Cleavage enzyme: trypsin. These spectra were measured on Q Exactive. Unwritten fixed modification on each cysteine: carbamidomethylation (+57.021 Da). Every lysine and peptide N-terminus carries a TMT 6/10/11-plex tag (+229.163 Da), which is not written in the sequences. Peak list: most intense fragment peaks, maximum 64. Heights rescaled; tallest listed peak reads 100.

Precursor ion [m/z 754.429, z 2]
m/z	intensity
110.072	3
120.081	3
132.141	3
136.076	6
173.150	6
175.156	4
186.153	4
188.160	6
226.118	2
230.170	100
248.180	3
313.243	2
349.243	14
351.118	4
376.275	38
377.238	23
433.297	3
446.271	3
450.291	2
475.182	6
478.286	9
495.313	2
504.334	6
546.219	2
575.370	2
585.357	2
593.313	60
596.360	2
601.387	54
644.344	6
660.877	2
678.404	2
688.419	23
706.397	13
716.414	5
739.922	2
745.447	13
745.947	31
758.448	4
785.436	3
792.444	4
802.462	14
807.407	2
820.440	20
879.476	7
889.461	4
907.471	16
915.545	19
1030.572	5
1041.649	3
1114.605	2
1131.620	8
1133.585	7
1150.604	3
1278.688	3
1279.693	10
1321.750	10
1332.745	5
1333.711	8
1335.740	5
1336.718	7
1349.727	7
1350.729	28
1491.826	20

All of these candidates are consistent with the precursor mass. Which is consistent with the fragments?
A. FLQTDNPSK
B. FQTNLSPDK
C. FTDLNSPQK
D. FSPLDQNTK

C fits best.

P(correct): 0.99
Annotation: 376.275 -> y1, 504.334 -> y2, 601.387 -> y3, 688.419 -> y4, 802.462 -> y5, 915.545 -> y6, 1030.572 -> y7, 1131.620 -> y8, 377.238 -> b1, 478.286 -> b2, 593.313 -> b3, 706.397 -> b4, 820.440 -> b5, 907.471 -> b6, 785.436 -> y5-NH3, 889.461 -> b6-H2O, 349.243 -> a1, 450.291 -> a2, 678.404 -> a4, 792.444 -> a5, 879.476 -> a6, 226.118 -> int(PQ), 120.081 -> imm. F, 230.170 -> cleaved tag